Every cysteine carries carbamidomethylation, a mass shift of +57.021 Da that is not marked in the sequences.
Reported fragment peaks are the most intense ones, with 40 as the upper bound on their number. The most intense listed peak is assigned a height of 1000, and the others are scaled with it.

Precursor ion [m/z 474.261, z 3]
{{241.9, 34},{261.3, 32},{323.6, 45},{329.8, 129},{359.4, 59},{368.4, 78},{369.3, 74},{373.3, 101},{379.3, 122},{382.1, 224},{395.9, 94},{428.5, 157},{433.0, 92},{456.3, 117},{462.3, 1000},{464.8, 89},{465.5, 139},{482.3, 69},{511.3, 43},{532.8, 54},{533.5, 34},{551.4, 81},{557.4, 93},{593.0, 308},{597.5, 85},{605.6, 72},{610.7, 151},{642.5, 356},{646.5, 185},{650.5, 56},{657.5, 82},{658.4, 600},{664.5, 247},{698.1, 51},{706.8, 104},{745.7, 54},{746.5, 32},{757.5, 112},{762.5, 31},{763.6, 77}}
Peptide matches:
* EK(+8)GVEIVTEAMAK(+8) (high, 99%)
Explained intensity: 36% | Cleavages seen: 5 of 12 | Stretches of unproven order: E1-E5, A10-K13
Peaks accounted for: 329.8 [y6 2+]; 373.3 [b7-H2O 2+]; 379.3 [y7 2+]; 428.5 [y4]; 433.0 [b8 2+]; 551.4 [b5]; 557.4 [y5]; 646.5 [y12 2+ or b6-H2O]; 658.4 [y6]; 664.5 [b6]; 757.5 [y7]; 763.6 [b7]

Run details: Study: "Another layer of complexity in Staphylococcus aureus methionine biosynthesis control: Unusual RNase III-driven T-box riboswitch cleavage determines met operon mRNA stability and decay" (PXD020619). Organism: Staphylococcus aureus subsp. aureus str. Newman. The sample: strain: Newman; material: cells; medium: chemically defined medium without methionine; treatment: methionine addition after methionine deprivation; dose: 10 mM methionine. Protease: trypsin. The fragment scans are low resolution (about ±0.5 m/z).